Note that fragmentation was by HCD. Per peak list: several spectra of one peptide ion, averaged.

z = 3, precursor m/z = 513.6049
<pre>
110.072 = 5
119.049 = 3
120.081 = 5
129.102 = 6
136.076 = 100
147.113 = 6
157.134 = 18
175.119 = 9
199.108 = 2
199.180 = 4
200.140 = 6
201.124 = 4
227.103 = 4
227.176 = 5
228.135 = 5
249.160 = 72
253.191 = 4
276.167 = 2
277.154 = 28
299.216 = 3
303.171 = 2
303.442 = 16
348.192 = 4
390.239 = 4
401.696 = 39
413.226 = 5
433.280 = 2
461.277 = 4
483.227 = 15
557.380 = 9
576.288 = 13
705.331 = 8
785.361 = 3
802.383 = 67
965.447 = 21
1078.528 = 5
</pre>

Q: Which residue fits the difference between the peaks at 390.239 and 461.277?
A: For a gap of 71.038, the match is alanine (A), with residue mass 71.037.

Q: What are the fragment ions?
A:
- 136.076: imm Y
- 249.160: a2
- 802.383: y6
- 401.696: y6++
- 277.154: b2
- 965.447: y7
- 483.227: y7++
- 576.288: y4
- 175.119: y1
- 705.331: y5
- 1078.528: y8
- 413.226: y3
- 110.072: imm H
- 227.176: int LL
- 199.180: int LL-CO
- 227.103: int PE
- 461.277: b4
- 348.192: int AIY
- 390.239: b3
- 785.361: y6-NH3
- 276.167: y2
- 199.108: int PE-CO
- 433.280: a4

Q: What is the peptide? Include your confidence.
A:
#1 YLLAIYPEYHTR (99%)

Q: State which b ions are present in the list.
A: b2, b3 and b4.